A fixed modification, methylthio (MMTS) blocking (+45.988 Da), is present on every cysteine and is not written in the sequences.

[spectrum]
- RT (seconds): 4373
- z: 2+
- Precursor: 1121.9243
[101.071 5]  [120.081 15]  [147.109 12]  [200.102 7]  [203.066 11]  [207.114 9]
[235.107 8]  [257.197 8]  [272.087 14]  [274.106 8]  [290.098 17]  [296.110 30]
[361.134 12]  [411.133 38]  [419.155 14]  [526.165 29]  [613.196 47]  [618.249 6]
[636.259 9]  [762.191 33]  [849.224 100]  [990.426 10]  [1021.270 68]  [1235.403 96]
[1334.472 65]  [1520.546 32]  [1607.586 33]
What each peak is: 296.110 -> y2, 411.133 -> y3, 526.165 -> y4, 613.196 -> y5, 762.191 -> y6, 849.224 -> y7, 1021.270 -> y9, 1235.403 -> y11, 1334.472 -> y12, 1520.546 -> y13, 1607.586 -> y14, 203.066 -> b2, 290.098 -> b3, 636.259 -> b6, 272.087 -> b3-18, 419.155 -> b4-18, 618.249 -> b6-18, 990.426 -> b9-18, 200.102 -> int. AQ, 207.114 -> int. SF-28, 235.107 -> int. SF, 361.134 -> int. TGDS, 101.071 -> Imm-Q, 120.081 -> Imm-F
ID: SDSFAQSWVITGDSCSDDCK
Reliability: 0.99
Modified residues: only the fixed ones | Theoretical neutral mass: 2241.8323 Da | Share of listed intensity explained: 96% | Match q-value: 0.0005 | From protein: Guanylate cyclase (EOD39_8564, A0A662YZ26) | Protein positions: 2620-2639 | Measured neutral mass: 2241.834 Da | Specificity: one end was not made by the enzyme

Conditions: This one is from Acipenser baerii. Digest: trypsin. The instrument in this experiment was Orbitrap Exploris 480.